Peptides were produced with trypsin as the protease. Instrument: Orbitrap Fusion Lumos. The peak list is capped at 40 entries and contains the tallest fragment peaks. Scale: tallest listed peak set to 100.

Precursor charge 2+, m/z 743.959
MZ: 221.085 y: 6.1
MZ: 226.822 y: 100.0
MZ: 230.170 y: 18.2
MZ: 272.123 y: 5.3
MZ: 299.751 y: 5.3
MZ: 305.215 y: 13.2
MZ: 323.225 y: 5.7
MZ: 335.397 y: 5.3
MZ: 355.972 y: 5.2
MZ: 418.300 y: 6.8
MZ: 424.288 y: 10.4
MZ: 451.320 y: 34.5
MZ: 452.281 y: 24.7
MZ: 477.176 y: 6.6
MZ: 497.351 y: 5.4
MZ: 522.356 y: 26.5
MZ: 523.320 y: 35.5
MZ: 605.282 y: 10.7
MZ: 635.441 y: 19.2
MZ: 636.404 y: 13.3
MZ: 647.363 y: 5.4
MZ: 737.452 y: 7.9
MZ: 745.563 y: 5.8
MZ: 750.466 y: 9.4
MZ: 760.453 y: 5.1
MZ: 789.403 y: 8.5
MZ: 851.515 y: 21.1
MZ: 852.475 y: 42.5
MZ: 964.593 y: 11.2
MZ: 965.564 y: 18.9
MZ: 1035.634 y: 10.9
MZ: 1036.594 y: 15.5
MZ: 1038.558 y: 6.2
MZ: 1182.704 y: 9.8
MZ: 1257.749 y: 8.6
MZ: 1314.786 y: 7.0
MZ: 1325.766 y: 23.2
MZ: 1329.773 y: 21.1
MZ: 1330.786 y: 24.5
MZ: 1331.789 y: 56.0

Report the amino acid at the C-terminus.
Lysine, written K.

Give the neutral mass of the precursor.
The m/z less the proton mass (1.00728), all multiplied by 2, is 1485.903 Da.

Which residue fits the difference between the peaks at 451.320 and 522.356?
The spacing of 71.036 matches alanine (A), whose residue mass is 71.037.

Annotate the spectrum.
cleaved tag 305.215, a1 424.288, y1 451.320, b1 452.281, y2 522.356, b2 523.320, y3 635.441, b3 636.404, b4 737.452, y4 750.466, y5 851.515, b5 852.475, y6 964.593, b6 965.564, y7 1035.634, b7 1036.594

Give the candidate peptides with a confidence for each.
{"(tmtpro)-FALTDIAK(tmtpro)": "confident, 99%"}

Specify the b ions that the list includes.
b1, b2, b3, b4, b5, b6 and b7.

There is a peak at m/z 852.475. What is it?
The peak at m/z 852.475 is b5: the first 5 residues (FALTD), charge 1+.

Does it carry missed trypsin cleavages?
It has none.